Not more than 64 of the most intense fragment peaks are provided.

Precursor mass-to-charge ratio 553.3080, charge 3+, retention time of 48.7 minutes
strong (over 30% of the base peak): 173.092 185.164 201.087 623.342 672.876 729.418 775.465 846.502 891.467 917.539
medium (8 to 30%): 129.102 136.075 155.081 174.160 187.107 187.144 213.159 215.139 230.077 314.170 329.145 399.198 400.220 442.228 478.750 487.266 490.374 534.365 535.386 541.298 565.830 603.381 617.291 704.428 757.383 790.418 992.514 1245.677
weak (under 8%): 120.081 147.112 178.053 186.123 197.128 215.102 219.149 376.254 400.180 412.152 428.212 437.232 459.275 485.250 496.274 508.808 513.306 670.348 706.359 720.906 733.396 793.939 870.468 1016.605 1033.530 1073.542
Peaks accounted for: 147.112 y1, 376.254 y3, 603.381 y5, 704.428 y6, 775.465 y7, 846.502 y8, 917.539 y9, 459.275 y9++, 1016.605 y10, 508.808 y10++, 565.830 y11++, 1245.677 y12, 623.342 y12++, 672.876 y13++, 729.418 y14++, 793.939 y15++, 201.087 b2, 314.170 b3, 129.102 y1-H2O, 720.906 y14-NH3++, 173.092 a2, 185.164 LV-CO internal, 187.107 VN(+0.98)-CO internal, 187.144 LT-CO internal, 197.128 LT-H2O internal, 213.159 LV internal, 215.102 VN(+0.98) internal, 215.139 LT internal, 230.077 N(+0.98)N internal, 329.145 VN(+0.98)N internal, 400.180 N(+0.98)NVA internal, 400.220 ATNL internal, 428.212 VN(+0.98)NV internal, 442.228 LVN(+0.98)N internal
Hits:
* AELVN(+0.98)NVAAATNLTKK, 90%
* AELVNN(+0.98)VAAATNLTKK, 10%
Too few site-determining ions to place the modification firmly.
PTMs: deamidation on N5; Chemical formula: C71H124N20O25; Explained intensity: 72%; Cleavages seen: 13 of 15; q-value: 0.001

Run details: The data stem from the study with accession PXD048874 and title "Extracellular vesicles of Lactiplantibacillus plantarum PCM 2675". Proteins carried in extracellular vesicles of the probiotic Lactiplantibacillus plantarum PCM 2675 were identified by shotgun proteomics. Vesicles were isolated from cells grown on MRS agar, and two biological replicates were analysed; there is no comparison group in this dataset. Recorded for this sample: organism: Lactiplantibacillus plantarum; strain: PCM 2675; material: extracellular vesicles; medium: MRS agar. Digestion: trypsin. Spectrometer: Q Exactive HF.